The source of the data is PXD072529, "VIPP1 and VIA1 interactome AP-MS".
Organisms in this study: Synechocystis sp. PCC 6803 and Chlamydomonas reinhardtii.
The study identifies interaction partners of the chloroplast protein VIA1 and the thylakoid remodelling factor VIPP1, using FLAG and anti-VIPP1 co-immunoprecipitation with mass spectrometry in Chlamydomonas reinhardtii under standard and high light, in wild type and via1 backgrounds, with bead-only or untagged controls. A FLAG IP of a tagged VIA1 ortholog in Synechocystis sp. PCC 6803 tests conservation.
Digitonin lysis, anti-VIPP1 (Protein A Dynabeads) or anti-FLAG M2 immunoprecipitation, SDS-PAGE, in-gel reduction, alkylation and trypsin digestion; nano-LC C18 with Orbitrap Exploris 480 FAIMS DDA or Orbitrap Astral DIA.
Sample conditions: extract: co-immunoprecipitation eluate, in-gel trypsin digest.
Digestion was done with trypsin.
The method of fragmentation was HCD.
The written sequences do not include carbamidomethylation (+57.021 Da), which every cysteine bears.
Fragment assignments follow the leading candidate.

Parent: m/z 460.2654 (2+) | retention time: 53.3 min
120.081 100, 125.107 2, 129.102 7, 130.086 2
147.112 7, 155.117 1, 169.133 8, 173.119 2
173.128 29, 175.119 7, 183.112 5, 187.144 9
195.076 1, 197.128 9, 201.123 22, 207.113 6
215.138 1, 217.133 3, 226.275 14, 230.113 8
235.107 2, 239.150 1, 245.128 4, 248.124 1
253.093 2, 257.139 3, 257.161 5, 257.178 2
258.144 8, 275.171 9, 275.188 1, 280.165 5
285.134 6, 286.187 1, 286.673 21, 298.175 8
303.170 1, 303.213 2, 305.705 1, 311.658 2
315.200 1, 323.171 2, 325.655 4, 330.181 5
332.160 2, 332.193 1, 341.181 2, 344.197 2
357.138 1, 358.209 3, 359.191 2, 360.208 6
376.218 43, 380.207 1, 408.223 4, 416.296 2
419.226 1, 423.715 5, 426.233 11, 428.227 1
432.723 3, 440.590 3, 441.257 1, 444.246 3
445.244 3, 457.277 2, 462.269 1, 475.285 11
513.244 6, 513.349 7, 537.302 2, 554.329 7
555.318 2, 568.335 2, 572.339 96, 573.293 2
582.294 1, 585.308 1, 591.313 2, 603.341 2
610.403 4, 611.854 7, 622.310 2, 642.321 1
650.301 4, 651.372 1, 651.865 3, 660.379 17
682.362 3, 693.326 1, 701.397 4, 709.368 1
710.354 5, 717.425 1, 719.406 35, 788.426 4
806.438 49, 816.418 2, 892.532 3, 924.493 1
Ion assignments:
ion	m/z
y1 +K	147.112
y2 +Q	275.171
y3 +T	376.218
y4 +V	475.285
y5 +P	572.339
y5²⁺	286.673
y6 +F	719.406
y6²⁺	360.208
y7 +S	806.438
b2 +IS	201.123
b4 +FP	445.244
y1-H2O	129.102
y1-NH3	130.086
y2-H2O	257.161
y2-NH3	258.144
y3-H2O	358.209
y3-NH3	359.191
y4-H2O	457.277
y5-H2O	554.329
y5-NH3	555.318
y6-H2O	701.397
y7-H2O	788.426
b2-H2O	183.112
b3-H2O	330.181
a2	173.128
internal PV-CO	169.133
internal PV	197.128
internal SF-CO	207.113
internal FP-CO	217.133
internal TQ	230.113
internal SF	235.107
internal FP	245.128
internal PVT-H2O	280.165
internal PVT	298.175
internal SFP	332.160
internal FPV	344.197
internal PVTQ	426.233
F immonium	120.081
Match: ISFPVTQK
Estimated probability: 0.99
Modifications: none; Formula: C43H70N10O12; Theoretical neutral mass: 918.5175 Da; Error: -1.3 ppm; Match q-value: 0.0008; Organism: Chlamydomonas reinhardtii; Neutral mass: 918.516 Da; Order not shown by the fragments: none